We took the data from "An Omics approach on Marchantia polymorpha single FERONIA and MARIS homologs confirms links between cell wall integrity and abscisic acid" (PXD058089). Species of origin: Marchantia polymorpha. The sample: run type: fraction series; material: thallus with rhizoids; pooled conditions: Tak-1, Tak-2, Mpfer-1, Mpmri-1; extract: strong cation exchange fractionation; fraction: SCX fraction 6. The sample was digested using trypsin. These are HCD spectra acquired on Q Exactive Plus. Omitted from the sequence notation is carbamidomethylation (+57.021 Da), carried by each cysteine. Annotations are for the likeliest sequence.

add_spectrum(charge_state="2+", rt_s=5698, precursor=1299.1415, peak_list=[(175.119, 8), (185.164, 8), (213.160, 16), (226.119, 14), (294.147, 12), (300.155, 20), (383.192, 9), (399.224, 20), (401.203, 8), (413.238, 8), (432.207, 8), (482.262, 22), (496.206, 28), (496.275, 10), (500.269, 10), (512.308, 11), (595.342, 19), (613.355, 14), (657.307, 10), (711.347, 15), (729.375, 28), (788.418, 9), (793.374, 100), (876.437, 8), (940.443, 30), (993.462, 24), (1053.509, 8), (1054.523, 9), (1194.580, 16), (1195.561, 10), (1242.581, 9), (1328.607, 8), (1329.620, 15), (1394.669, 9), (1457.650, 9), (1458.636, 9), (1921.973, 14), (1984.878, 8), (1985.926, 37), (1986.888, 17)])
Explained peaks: y2 at 294.15; y4 at 496.21; y7 at 793.37; y8 at 940.44; y12 at 1328.61; y13 at 1457.65; b2 at 213.16; b4 at 399.22; b5 at 512.31; b6 at 613.36; y4-CH4SO at 432.21; y7-CH4SO at 729.38; b6-H2O at 595.34; a2 at 185.16; internal-LAD at 300.16; internal-ADLT at 401.20; internal-LADL at 413.24; internal-PESTLE at 657.31
Shortlist:
  VLADLTPESTLESGMLFPSISDM[Oxidation]K - 90%
PTMs: oxidation on M23
Monoisotopic mass: 2596.2652 Da
Mass error: +1.2 ppm
Measured neutral mass: 2596.268 Da
Order not fixed by the main ion series: V1-L2, A3-D4, P7-L11, S13-L16, P18-I20, S21-D22, M23-K24